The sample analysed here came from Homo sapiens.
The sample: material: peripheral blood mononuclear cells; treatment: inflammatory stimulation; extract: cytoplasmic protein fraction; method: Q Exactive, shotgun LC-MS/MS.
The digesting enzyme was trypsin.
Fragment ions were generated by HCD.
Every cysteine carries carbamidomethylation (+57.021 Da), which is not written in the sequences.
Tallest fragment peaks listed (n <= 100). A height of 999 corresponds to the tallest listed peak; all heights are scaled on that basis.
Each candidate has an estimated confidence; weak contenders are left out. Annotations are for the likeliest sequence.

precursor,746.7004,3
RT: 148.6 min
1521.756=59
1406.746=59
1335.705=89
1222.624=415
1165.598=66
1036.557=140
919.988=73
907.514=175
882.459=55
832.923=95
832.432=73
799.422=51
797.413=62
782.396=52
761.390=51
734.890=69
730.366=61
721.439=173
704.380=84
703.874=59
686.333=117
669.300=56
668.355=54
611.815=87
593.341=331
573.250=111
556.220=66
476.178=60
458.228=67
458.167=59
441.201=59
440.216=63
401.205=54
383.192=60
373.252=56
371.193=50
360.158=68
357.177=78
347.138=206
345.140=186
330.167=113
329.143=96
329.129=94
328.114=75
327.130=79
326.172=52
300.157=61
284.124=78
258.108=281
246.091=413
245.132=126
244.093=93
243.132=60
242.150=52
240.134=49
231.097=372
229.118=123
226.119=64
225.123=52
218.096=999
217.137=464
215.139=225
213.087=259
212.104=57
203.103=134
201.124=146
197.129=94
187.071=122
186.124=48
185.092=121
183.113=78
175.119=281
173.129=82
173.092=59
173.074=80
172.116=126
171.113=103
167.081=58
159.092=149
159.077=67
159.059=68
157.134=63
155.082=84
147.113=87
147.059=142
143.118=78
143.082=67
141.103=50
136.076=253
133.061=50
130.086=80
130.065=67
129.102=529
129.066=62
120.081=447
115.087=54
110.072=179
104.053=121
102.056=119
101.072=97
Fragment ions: y1 = 175.119 | y3 = 373.252 | y5 = 593.341 | y6 = 721.439 | y7 = 907.514 | y8 = 1036.557 | y9 = 1165.598 | y10 = 1222.624 | y10++ = 611.815 | y11 = 1335.705 | y11++ = 668.355 | y12 = 1406.746 | y12++ = 703.874 | y13 = 1521.756 | y13++ = 761.390 | y15++ = 832.432 | b2 = 246.091 | b3 = 347.138 | b4 = 476.178 | b3-H2O = 329.129 | b4-H2O = 458.167 | a1 = 147.059 | a2 = 218.096 | int. VAA = 242.150 | int. AAD = 258.108 | int. EVA = 300.157 | int. AADA = 329.143 | int. TEV = 330.167 | int. VAAD = 357.177 | int. EVAA = 371.193 | int. ATEV = 401.205 | immonium E = 102.056 | immonium M = 104.053 | immonium Y = 136.076 | immonium W = 159.092 | y12++ 13C = 704.380
Peptide call: [Carbamyl]-MATEVAADALGEEWKGYVVR, probability 0.99
PTMs: carbamylation on the N-terminus
Chemical formula: C98H152N26O32S
Precursor error: +0.3 ppm
Bond coverage: 15 of 19
Protein: Small ribosomal subunit protein eS6 (RPS6, P62753)
Observed mass: 2237.079 Da